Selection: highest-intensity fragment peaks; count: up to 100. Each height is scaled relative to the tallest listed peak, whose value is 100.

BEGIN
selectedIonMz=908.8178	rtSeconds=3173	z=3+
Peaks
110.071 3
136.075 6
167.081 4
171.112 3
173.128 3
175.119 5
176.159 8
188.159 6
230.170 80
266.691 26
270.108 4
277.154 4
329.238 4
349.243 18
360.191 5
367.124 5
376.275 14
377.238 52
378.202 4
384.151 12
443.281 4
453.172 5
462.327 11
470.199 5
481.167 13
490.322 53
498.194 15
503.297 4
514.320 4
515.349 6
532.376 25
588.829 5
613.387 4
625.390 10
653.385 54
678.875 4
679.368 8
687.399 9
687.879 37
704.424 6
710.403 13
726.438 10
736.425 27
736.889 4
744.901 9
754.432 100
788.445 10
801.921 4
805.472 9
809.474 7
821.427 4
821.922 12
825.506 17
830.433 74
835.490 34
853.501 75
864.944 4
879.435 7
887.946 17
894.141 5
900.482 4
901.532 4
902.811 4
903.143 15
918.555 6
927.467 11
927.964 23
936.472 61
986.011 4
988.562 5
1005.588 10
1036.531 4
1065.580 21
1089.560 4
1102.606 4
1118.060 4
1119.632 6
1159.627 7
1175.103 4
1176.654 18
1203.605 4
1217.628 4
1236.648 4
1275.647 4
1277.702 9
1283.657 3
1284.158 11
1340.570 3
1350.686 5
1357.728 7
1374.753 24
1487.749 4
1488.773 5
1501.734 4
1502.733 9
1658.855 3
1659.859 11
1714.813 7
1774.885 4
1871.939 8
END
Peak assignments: 754.432 [b4]; 230.170 [tag ion]; 853.501 [b5]; 830.433 [y14++]; 936.472 [y16++]; 653.385 [b3]; 490.322 [b2]; 377.238 [b1]; 687.879 [y11++]; 835.490 [b5-H2O]; 736.425 [b4-H2O]; 266.691 [y2++]; 532.376 [y2]; 1374.753 [y11]; 927.964 [y16-NH3++]; 1065.580 [b7]; 349.243 [a1]; 1176.654 [y9]; 825.506 [a5]; 887.946 [y15++]; 498.194 [internal PN(deam)GNN]; 903.143 [parent-NH3+++]; 376.275 [y1]; 384.151 [internal PN(deam)GN]; 821.922 [y14-NH3++]; 1659.859 [y14]; 927.467 [y16-H2O++]; 462.327 [a2]; 726.438 [a4]; 625.390 [a3]; 788.445 [y5-NH3]; 1005.588 [y7]; 744.901 [y12++]; 805.472 [y5]; 1277.702 [y10]; 687.399 [y4-NH3]; 679.368 [y11-NH3++]; 1871.939 [y16]; 1357.728 [y11-NH3]; 1159.627 [y9-NH3]; 879.435 [y15-NH3++]; 704.424 [y4]; 918.555 [y6]; 515.349 [y2-NH3]; 136.075 [Y immonium]; 1119.632 [y8]; 360.191 [internal LYT-H2O]; 588.829 [y9++]; 1350.686 [b10]; 988.562 [y7-NH3]; 801.921 [y13++]; 821.427 [y14-H2O++]; 1036.531 [y18++]; 1102.606 [y8-NH3]; 1118.060 [y19++]; 270.108 [internal PN(deam)G]; 503.297 [y7++]; 378.202 [internal LYT]; 1236.648 [b9]; 901.532 [y6-NH3]; 277.154 [internal LY]; 902.811 [parent-H2O+++]; 1774.885 [y15]; 678.875 [y11-H2O++]; 986.011 [y17++]
Best hit: (tmt)-FLYTVPN(deam)GNNPTGNSLTGDRK(tmt)
Probability correct: 99%
Chemical formula: C114[13C]8H192N30[15N]2O38 | Mass error: +1.1 ppm | Matched intensity: 86% | Cleavages seen: 19 of 20 | Source protein: Kynurenine/alpha-aminoadipate aminotransferase, mitochondrial (Aadat, Q9WVM8) | Protein positions: 193-213 | Protein's organism: Mus musculus | Neutral mass: 2723.432 Da

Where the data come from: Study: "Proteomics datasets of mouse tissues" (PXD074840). The sample material stems from Mus musculus. Recorded for this sample: strain: C57BL/6N; sex: male and female mixed in TMT set. The digesting enzyme was trypsin. The spectra come from Orbitrap Exploris 240, and fragmentation was by HCD.